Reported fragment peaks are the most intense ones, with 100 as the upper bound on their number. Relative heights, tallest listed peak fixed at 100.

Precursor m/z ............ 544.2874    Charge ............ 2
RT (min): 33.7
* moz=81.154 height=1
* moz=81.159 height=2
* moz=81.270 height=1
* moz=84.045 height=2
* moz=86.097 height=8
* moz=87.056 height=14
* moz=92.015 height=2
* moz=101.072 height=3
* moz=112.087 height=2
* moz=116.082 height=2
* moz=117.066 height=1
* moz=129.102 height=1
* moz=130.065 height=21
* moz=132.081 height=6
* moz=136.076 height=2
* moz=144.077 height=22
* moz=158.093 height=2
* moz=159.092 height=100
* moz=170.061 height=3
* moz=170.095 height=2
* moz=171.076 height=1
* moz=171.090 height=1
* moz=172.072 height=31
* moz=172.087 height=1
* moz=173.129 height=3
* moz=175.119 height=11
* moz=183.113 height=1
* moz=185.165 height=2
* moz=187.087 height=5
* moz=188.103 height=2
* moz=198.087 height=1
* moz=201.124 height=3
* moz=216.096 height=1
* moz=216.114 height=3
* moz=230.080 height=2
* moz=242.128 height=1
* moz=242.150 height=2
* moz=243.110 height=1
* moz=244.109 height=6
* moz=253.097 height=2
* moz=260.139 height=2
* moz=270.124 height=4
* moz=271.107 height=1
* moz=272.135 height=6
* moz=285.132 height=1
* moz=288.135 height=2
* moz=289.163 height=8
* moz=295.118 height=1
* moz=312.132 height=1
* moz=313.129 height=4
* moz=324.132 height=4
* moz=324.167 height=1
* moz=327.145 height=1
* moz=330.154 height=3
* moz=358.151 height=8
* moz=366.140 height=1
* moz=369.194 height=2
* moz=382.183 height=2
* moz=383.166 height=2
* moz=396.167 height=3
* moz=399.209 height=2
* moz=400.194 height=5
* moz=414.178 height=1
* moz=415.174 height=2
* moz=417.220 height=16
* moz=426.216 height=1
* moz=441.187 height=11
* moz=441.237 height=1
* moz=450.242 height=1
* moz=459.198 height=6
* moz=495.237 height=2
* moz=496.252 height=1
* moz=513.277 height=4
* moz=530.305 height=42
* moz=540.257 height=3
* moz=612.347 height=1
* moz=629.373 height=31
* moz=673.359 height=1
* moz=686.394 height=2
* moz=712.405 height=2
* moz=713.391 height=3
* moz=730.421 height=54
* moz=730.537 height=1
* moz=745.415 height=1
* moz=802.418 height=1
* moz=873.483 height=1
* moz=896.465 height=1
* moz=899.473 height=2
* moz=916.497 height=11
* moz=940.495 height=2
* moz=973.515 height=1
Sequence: (+57.02)-GGWTVIQNR, very likely, 90%
Mods: carbamidomethylation on the N-terminus
Calculated mass: 1086.5570 Da
Bonds covered: 8 of 8
Residues the ladder does not order: none
Assigned peaks:
m/z 159.092: immonium W
m/z 730.421: y6
m/z 530.305: y4
m/z 629.373: y5
m/z 172.072: b2
m/z 144.077: a2
m/z 417.220: y3
m/z 87.056: a1
m/z 916.497: y7
m/z 175.119: y1
m/z 441.187: b4-18
m/z 358.151: b3
m/z 86.097: immonium L/I
m/z 289.163: y2
m/z 244.109: int(GW)
m/z 272.135: y2-17
m/z 459.198: b4
m/z 400.194: y3-17
m/z 270.124: int(WT-18)
m/z 513.277: y4-17
m/z 201.124: int(TV)
m/z 101.072: immonium Q
m/z 216.114: int(GW-28)
m/z 173.129: int(TV-28)
m/z 540.257: b5-18
m/z 713.391: y6-17
m/z 330.154: a3
m/z 260.139: int(WT-28)
m/z 112.087: immonium R-17
m/z 288.135: int(WT)
m/z 242.150: int(IQ)
m/z 899.473: y7-17
m/z 84.045: immonium Q-17
m/z 158.093: y1-17
m/z 712.405: y6-18
m/z 399.209: y3-18
m/z 450.242: y7-17(2+)
m/z 612.347: y5-17
m/z 243.110: int(QN)
m/z 973.515: y8
m/z 183.113: int(TV-18)

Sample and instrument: Taxon: Sus scrofa domesticus. Decellularized porcine heart extracellular matrix (HEM) hydrogel, used as a scaffold for engineered human cardiac tissues, was profiled by bottom-up proteomics. The design tests reproducibility across production batches from one donor (A#1–A#3) and across different donor hearts (A, B, C). The sample: material: decellularized heart extracellular matrix hydrogel. The proteins had been digested by trypsin. Which instrument and fragmentation? Q Exactive HF and HCD.